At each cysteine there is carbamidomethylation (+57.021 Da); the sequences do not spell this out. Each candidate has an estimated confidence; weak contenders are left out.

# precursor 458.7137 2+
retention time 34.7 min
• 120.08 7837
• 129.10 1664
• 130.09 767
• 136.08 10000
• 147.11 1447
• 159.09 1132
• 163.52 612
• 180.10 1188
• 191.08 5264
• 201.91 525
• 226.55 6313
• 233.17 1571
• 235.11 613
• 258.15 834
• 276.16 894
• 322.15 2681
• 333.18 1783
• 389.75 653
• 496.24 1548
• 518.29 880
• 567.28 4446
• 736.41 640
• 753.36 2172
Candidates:
- YWAYGEK, probability 99%
Modified residues: none; Chemical formula: C45H57N9O12; Precursor error: +0.2 ppm; Share of listed intensity explained: 54%; Cleavages seen: 6 of 6; Precursor neutral mass: 915.413 Da
Peaks accounted for: immonium Y 136.08, y5 567.28, a2 322.15, y6 753.36, y3 333.18, y1-H2O 129.10, y4 496.24, y1 147.11, immonium W 159.09, y2 276.16, y2-H2O 258.15, y1-NH3 130.09, internal-AY 235.11

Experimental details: Proteolytic enzyme: trypsin. Acquired on Orbitrap Exploris 480.